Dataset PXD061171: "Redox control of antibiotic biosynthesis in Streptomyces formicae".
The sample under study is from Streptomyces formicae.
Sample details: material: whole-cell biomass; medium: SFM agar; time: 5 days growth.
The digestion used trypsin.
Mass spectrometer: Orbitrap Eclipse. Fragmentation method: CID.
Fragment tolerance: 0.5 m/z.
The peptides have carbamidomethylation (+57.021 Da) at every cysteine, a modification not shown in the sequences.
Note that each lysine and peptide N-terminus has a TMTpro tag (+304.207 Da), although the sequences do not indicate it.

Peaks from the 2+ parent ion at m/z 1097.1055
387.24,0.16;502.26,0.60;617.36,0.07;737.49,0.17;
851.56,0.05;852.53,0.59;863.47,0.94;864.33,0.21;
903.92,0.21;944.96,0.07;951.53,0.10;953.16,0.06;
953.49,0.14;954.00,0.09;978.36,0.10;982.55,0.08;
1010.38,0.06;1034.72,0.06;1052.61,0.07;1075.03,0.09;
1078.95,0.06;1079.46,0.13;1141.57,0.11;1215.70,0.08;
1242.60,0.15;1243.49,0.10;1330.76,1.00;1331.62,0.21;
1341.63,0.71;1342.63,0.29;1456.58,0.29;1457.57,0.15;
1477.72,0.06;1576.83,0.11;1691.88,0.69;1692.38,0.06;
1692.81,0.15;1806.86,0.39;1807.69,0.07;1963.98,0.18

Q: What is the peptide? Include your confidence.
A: KDVTYDFVDDVIR (99%)

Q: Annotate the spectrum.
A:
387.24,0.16 y3;502.26,0.60 y4;617.36,0.07 y5;737.49,0.17 b1;
851.56,0.05 unassigned;852.53,0.59 b2;863.47,0.94 y7;864.33,0.21 y7 isotope;
903.92,0.21 b10^2+;944.96,0.07 unassigned;951.53,0.10 b3;953.16,0.06 unassigned;
953.49,0.14 b11^2+;954.00,0.09 unassigned;978.36,0.10 y8;982.55,0.08 unassigned;
1010.38,0.06 unassigned;1034.72,0.06 b4-18;1052.61,0.07 b4;1075.03,0.09 unassigned;
1078.95,0.06 unassigned;1079.46,0.13 unassigned;1141.57,0.11 y9;1215.70,0.08 b5;
1242.60,0.15 y10;1243.49,0.10 y10 isotope;1330.76,1.00 b6;1331.62,0.21 b6 isotope;
1341.63,0.71 y11;1342.63,0.29 y11 isotope;1456.58,0.29 y12;1457.57,0.15 y12 isotope;
1477.72,0.06 b7;1576.83,0.11 b8;1691.88,0.69 b9;1692.38,0.06 unassigned;
1692.81,0.15 unassigned;1806.86,0.39 b10;1807.69,0.07 b10 isotope;1963.98,0.18 unassigned

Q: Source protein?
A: beta-N-acetylhexosaminidase (KY5_2925c, A0A291Q8Z3), residues 314 to 326.

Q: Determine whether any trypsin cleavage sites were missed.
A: 1 skipped, after K1.

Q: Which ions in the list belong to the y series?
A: y3, y4, y5, y7, y8, y9, y10, y11 and y12.

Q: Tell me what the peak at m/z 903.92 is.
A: m/z 903.92, ion b10^2+, the first 10 residues (KDVTYDFVDD), charge 2+.